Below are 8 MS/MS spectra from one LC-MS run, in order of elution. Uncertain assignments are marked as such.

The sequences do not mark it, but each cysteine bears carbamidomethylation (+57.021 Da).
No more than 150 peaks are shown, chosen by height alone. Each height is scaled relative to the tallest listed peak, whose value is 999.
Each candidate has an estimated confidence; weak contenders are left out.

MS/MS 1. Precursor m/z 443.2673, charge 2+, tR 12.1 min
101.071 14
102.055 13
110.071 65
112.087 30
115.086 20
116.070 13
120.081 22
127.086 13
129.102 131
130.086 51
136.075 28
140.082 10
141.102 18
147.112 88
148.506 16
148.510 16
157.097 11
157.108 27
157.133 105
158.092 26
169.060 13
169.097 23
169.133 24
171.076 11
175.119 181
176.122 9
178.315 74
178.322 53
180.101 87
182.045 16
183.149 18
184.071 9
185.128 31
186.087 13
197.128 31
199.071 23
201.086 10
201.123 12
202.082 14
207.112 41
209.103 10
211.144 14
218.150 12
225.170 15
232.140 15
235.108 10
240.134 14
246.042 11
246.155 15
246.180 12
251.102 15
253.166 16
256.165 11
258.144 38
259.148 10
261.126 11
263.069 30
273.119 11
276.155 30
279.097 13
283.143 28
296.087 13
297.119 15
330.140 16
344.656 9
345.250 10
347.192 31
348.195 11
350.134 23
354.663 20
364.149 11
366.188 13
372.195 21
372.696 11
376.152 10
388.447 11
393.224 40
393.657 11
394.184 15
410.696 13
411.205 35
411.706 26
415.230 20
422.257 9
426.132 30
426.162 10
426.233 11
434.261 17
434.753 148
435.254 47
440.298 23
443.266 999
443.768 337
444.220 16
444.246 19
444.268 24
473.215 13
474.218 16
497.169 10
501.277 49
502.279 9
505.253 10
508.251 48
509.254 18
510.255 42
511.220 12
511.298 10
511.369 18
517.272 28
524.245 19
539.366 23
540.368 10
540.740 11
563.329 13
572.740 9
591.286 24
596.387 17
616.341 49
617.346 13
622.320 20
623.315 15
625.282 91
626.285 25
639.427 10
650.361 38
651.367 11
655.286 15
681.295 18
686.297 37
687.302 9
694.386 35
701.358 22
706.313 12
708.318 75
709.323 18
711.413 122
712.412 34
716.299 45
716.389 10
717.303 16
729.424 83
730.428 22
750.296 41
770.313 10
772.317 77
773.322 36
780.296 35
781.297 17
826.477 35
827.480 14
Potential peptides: {"RLVAVGDR": "99%"}
Peak labels: 443.266 precursor^2, 443.768 precursor^2+i, 175.119 y1, 434.753 precursor-NH3^2, 711.413 b7, 729.424 y7, 616.341 y6, 435.254 precursor-NH3^2+i, 694.386 b7-NH3, 712.412 b7+i, 112.087 immonium R-NH3, 517.272 y5, 157.108 y1-H2O, 158.092 y1-NH3, 444.268 precursor^2+2i, 539.366 b5, 440.298 b4, 730.428 y7+i, 511.369 a5, 596.387 b6, 434.261 precursor-H2O^2, 330.140 y3-NH3, 253.166 b2-NH3, 617.346 y6+i, 273.119 y2-NH3, 540.368 b5+i, 176.122 y1+i

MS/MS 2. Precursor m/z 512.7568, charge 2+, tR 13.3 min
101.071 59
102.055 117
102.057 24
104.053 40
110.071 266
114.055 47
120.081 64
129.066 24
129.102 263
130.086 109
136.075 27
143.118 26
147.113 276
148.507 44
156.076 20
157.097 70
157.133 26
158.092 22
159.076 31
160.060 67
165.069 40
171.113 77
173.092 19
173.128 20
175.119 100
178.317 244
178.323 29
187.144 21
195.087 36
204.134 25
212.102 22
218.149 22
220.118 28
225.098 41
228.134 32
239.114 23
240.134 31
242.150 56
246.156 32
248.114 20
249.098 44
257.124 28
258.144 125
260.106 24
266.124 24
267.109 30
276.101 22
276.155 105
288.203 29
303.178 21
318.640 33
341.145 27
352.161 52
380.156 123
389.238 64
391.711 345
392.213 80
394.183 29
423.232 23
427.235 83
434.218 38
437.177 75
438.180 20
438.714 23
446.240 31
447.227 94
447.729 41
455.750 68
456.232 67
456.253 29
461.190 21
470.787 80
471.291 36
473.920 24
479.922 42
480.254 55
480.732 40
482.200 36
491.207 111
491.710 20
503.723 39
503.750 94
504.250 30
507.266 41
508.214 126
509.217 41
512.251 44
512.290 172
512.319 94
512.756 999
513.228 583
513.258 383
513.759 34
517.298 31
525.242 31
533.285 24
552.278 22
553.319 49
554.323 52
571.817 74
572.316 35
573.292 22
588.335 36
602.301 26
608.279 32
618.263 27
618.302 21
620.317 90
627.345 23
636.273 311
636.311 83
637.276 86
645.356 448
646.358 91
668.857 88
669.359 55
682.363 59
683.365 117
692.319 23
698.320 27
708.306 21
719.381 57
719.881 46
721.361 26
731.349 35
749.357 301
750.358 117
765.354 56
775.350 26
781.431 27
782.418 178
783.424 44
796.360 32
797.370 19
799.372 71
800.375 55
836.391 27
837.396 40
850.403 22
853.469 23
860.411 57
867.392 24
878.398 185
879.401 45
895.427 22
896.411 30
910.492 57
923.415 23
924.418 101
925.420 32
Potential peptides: unassigned

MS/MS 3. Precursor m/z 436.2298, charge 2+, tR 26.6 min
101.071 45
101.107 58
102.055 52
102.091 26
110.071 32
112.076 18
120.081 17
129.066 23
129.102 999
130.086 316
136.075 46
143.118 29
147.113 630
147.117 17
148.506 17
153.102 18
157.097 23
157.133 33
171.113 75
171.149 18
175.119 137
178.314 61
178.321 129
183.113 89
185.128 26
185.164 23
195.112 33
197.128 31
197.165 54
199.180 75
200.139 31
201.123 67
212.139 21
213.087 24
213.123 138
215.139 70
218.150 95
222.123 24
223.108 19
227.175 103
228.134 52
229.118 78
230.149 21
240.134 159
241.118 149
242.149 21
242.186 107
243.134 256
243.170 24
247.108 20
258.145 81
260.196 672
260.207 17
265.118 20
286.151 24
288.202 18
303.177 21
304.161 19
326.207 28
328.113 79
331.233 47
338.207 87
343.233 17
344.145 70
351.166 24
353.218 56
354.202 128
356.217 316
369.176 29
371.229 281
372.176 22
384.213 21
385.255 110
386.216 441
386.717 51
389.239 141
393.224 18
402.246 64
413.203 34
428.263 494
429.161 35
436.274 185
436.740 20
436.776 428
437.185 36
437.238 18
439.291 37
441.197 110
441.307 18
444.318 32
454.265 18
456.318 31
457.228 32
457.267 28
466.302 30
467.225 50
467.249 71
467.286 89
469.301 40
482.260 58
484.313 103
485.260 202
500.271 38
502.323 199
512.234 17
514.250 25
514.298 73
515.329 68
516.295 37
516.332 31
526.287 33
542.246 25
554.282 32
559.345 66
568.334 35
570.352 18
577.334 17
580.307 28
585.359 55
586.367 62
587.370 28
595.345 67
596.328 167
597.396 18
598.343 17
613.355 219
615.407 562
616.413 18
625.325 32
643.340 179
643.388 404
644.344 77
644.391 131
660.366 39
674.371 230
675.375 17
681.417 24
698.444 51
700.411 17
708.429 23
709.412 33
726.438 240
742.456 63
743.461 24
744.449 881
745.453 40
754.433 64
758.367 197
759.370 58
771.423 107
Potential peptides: {"LDEEPLR": "80%"}
Peak labels: 758.367 y6, 643.340 y5, 175.119 y1, 385.255 y3, 229.118 b2, 644.344 y5+i, 514.298 y4, 201.123 a2, 759.370 y6+i, 102.055 immonium E, 625.325 y5-H2O, 288.202 y2
Probably co-isolated: KELLELK (2+), giving 147.113 y1, 258.145 b2, 260.196 y2, 371.229 b3, 389.239 y3, 484.313 b4, 502.323 y4, 613.355 b5, 615.407 y5, 726.438 b6, 744.449 y6

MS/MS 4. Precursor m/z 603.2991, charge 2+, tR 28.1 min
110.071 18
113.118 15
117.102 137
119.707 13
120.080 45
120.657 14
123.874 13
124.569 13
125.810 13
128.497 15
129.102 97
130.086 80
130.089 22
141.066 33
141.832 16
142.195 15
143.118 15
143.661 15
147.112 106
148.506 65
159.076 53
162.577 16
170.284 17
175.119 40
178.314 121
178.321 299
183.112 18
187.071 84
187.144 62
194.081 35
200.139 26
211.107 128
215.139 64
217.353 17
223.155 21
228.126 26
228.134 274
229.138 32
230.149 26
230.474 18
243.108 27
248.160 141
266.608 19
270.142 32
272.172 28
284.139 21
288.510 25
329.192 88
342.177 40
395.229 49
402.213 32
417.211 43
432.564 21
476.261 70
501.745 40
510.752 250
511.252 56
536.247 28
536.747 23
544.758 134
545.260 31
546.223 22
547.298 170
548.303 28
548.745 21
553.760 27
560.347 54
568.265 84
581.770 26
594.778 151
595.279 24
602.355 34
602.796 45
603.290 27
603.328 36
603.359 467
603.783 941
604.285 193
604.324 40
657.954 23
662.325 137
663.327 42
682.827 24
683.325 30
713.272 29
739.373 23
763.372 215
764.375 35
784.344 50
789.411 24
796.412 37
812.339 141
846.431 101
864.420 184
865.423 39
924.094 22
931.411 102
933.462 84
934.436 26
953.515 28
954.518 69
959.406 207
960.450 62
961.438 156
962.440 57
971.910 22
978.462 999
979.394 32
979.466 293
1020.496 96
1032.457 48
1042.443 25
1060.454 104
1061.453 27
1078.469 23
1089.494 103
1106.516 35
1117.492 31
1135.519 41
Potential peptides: unidentified

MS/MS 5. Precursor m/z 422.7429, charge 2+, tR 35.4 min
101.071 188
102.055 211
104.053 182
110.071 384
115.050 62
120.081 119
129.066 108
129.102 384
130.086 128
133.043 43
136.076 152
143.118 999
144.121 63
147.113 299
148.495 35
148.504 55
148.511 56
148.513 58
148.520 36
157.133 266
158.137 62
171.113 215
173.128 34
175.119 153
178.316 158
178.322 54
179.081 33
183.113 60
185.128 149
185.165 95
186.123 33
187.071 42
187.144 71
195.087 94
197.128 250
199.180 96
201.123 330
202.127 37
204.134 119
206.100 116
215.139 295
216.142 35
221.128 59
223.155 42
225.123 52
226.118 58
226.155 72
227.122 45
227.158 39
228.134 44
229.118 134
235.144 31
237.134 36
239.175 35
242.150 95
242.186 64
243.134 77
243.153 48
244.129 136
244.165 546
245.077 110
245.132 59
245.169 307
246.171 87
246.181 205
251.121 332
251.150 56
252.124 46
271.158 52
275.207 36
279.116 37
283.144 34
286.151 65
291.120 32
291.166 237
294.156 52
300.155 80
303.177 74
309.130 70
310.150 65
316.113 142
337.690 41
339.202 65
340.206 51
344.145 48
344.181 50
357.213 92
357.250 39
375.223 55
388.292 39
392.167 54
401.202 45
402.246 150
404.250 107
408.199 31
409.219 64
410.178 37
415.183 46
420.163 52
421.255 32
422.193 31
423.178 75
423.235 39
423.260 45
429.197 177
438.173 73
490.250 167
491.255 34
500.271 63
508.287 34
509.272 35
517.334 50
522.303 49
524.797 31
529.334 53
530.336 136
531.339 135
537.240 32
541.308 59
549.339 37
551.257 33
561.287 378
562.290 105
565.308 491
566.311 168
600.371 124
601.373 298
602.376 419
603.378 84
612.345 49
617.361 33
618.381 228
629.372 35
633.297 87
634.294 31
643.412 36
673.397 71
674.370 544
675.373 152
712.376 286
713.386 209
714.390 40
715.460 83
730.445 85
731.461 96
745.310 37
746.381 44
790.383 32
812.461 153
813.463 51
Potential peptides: {"GILADEVK": "95%"}
Peak labels: 143.118 a2, 674.370 y6, 129.102 y1-H2O, 561.287 y5, 147.113 y1, 171.113 b2, 102.055 immonium E, 246.181 y2, 429.197 internal LADE, 490.250 y4, 675.373 y6+i, 316.113 internal ADE, 130.086 y1-NH3, 562.290 y5+i, 357.213 y3-H2O, 300.155 internal LAD, 144.121 a2+i, 375.223 y3, 344.145 internal DEV, 415.183 internal ADEV, 337.690 y6^2, 491.255 y4+i
Probably co-isolated: VELENGHVVTAHISGK (4+), giving 204.134 y2, 229.118 b2, 291.166 y3, 404.250 y4, 541.308 y5, 612.345 y6, 812.461 y8

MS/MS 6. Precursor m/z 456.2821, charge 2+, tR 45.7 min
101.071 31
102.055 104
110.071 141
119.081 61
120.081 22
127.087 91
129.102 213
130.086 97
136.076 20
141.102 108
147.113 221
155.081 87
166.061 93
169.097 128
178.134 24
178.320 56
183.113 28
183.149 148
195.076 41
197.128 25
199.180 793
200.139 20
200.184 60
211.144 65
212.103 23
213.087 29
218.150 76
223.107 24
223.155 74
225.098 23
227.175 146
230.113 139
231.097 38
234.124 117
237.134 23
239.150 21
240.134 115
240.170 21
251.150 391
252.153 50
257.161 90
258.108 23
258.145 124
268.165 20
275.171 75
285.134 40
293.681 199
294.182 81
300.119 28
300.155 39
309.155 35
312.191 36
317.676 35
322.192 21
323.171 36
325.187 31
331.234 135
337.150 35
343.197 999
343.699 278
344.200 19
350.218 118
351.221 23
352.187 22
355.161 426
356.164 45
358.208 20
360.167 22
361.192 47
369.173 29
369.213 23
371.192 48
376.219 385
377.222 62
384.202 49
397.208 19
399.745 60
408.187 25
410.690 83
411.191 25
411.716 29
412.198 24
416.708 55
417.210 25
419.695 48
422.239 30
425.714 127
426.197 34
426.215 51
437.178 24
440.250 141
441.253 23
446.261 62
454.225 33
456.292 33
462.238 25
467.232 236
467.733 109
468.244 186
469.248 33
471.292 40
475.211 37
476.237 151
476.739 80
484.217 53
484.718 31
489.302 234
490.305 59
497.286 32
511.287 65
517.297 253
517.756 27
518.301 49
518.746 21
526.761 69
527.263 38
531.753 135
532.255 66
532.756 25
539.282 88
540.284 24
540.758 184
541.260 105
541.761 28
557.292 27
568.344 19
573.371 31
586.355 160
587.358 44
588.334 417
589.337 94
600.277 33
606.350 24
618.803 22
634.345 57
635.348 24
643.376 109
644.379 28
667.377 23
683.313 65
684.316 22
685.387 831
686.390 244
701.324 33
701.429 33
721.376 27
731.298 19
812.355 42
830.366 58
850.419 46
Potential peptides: {"LIPAADIAK": "99%"}
Peak labels: 343.197 y7^2, 685.387 y7, 199.180 a2, 355.161 internal PAAD, 588.334 y6, 343.699 y7^2+i, 517.297 y5, 686.390 y7+i, 147.113 y1, 129.102 y1-H2O, 468.244 internal PAADI, 227.175 b2, 331.234 y3, 240.134 internal PAA, 130.086 y1-NH3, 589.337 y6+i, 539.282 internal PAADIA, 218.150 y2, 446.261 y4, 200.184 a2+i, 518.301 y5+i, 371.192 internal AADI, 356.164 internal PAAD+i, 300.155 internal ADI, 469.248 internal PAADI+i, 540.284 internal PAADIA+i, 667.377 y7-H2O, 258.108 internal AAD, 200.139 y2-H2O, 344.200 y7^2+2i
Probably co-isolated: LHVFHSETEVGPITQK (4+), giving 251.150 b2, 275.171 y2, 350.218 b3, 376.219 y3, 489.302 y4, 497.286 b4, 586.355 y5, 634.345 b5, 643.376 y6, 721.376 b6, 850.419 b7

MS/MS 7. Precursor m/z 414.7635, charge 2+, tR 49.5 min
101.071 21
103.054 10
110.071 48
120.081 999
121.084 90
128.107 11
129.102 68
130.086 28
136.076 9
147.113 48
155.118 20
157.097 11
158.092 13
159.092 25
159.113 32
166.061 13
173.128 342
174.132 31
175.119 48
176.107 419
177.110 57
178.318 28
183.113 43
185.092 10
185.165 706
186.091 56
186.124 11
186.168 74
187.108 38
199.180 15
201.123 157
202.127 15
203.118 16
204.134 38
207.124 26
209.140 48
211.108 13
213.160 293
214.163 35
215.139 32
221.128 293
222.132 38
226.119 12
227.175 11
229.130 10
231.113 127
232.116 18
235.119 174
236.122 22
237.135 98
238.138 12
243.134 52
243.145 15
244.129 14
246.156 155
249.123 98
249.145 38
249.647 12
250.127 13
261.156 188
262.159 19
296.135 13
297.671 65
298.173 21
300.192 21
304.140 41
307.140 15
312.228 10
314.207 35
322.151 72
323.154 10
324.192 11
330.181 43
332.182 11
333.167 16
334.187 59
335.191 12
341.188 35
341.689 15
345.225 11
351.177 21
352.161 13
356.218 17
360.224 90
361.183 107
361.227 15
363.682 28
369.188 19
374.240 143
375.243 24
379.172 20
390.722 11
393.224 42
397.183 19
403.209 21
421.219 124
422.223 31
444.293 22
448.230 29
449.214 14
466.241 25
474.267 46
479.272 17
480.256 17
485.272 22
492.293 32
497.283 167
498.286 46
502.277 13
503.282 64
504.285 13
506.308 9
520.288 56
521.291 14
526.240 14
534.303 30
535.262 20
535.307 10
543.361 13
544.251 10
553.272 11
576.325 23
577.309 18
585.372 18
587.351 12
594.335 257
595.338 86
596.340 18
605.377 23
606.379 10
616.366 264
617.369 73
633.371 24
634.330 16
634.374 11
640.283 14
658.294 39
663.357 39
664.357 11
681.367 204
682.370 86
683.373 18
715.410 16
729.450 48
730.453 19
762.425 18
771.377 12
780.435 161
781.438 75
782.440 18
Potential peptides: {"IVLELGGK": "95%"}
Peak labels: 185.165 a2, 213.160 b2, 616.366 y6, 261.156 y3, 374.240 y4, 186.168 a2+i, 617.369 y6+i, 129.102 y1-H2O, 503.282 y5, 147.113 y1, 204.134 y2, 187.108 y2-NH3, 214.163 b2+i, 130.086 y1-NH3, 375.243 y4+i, 485.272 y5-H2O, 262.159 y3+i, 356.218 internal LEL, 243.145 y3-H2O, 244.129 y3-NH3, 504.285 y5+i, 186.124 y2-H2O
Probably co-isolated: FTVLVSPHVNK (3+), giving 249.123 b2, 360.224 y3, 497.283 y4, 594.335 y5, 681.367 y6, 780.435 y7

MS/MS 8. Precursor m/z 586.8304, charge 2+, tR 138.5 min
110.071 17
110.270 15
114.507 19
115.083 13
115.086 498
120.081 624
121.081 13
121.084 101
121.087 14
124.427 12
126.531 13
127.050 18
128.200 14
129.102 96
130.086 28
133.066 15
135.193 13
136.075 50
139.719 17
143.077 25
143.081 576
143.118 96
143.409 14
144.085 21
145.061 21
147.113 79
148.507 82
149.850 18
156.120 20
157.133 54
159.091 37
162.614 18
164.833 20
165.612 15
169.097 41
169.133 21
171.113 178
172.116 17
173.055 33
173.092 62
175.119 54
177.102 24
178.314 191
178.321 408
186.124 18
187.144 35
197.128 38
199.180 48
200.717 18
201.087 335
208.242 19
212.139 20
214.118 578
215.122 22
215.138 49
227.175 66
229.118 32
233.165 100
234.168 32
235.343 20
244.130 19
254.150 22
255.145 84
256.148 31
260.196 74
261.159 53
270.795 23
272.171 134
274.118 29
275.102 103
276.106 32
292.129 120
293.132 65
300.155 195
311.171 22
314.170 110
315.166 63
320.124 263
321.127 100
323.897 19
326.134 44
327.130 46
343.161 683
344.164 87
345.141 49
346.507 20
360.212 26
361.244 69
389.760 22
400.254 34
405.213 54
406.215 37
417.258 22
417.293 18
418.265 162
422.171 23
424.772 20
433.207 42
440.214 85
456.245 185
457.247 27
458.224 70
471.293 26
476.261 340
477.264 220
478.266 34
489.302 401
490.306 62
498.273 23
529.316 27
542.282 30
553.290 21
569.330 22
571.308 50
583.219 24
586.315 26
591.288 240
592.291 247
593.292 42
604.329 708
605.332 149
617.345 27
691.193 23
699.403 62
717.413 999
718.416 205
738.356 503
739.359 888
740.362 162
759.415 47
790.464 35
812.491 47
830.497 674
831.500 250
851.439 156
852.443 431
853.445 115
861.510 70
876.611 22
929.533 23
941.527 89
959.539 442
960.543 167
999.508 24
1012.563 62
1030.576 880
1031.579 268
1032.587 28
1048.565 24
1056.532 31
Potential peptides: {"GDLGLAIDGTLK": "65%", "GDLGLIADGTLK": "20%"}
The peaks leave doubt about the order of one residue pair.
Peak labels (first sequence): 717.413 y7, 343.161 b4, 830.497 y8, 831.500 y8+i, 718.416 y7+i, 300.155 internal AID, 456.245 b5, 418.265 y4, 129.102 y1-H2O, 344.164 b4+i, 147.113 y1, 260.196 y2, 361.244 y3, 315.166 a4, 699.403 y7-H2O, 812.491 y8-H2O, 400.254 y4-H2O, 173.055 b2, 130.086 y1-NH3, 457.247 b5+i, 145.061 a2

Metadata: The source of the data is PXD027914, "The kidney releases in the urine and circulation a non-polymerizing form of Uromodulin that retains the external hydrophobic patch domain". Experimental condition: organism: Homo sapiens; method: Orbitrap Fusion Lumos, trypsin digest, EThcD. The digesting enzyme was trypsin. Note that fragmentation was by HCD.